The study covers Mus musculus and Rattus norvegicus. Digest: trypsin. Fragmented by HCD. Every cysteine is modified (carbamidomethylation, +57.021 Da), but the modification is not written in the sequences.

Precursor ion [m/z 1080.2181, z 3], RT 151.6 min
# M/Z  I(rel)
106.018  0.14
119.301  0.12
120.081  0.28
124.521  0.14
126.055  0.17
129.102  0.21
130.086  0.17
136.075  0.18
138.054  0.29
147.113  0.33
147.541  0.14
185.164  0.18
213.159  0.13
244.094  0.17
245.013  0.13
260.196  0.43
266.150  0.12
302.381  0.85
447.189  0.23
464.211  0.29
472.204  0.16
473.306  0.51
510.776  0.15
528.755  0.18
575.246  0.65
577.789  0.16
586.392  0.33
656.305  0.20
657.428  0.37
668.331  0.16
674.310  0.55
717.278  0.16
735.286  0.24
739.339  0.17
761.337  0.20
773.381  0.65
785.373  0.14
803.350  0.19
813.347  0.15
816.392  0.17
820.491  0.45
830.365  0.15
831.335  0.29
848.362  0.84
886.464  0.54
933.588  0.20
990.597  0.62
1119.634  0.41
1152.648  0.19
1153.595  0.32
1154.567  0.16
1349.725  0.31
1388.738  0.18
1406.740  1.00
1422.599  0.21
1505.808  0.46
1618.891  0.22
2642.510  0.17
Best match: LDMNCTLPFSDQVVLVGTEEGLYALNVLK (very strong, 99%)
Mods: only the fixed ones | Intensity explained: 59% | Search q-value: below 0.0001 | Observed mass: 3237.632 Da
Peak annotations: 147.113 y1, 260.196 y2, 473.306 y4, 586.392 y5, 657.428 y6, 820.491 y7, 990.597 y9, 1119.634 y10, 1349.725 y12, 1406.740 y13, 1505.808 y14, 1618.891 y15, 735.286 b6, 848.362 b7, 1422.599 b12, 129.102 y1-H2O, 130.086 y1-NH3, 1388.738 y13-H2O, 831.335 b7-NH3, 185.164 internal VL-CO, 213.159 internal VL, 244.094 internal DQ, 447.189 internal PFSD, 575.246 internal PFSDQ, 674.310 internal PFSDQV, 120.081 immonium F, 136.075 immonium Y